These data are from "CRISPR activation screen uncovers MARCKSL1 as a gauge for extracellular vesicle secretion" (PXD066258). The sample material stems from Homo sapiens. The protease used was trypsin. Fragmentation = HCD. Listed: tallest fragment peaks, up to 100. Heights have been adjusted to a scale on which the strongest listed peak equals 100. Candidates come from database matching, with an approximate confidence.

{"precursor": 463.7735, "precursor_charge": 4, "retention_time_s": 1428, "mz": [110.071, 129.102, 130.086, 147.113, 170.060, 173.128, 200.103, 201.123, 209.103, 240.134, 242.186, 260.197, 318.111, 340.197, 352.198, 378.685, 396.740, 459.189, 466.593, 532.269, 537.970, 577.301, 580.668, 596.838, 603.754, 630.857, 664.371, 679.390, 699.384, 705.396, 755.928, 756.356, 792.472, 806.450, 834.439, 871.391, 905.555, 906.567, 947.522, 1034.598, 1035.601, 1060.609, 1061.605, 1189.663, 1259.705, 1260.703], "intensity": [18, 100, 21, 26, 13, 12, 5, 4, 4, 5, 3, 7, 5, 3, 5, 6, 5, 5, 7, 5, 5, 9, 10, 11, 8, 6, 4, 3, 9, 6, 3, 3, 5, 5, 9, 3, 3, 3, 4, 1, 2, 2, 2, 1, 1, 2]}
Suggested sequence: IKTLHAQIIEKDAMIK
Posterior probability: 99%
PTMs: none; Monoisotopic mass: 1851.0652 Da; Precursor error: -0.2 ppm; Matched intensity: 61%; Cleavages seen: 9 of 15; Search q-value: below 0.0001
Fragment matches: 147.113 is y1, 260.197 is y2, 577.301 is y5, 705.396 is y6, 834.439 is y7, 947.522 is y8, 1060.609 is y9, 1259.705 is y11, 242.186 is b2, 792.472 is b7, 396.740 is b7^2+, 905.555 is b8, 129.102 is y1-H2O, 130.086 is y1-NH3, 318.111 is int(DAM), 352.198 is int(TLH), 110.071 is immonium H, 1061.605 is y9 isotope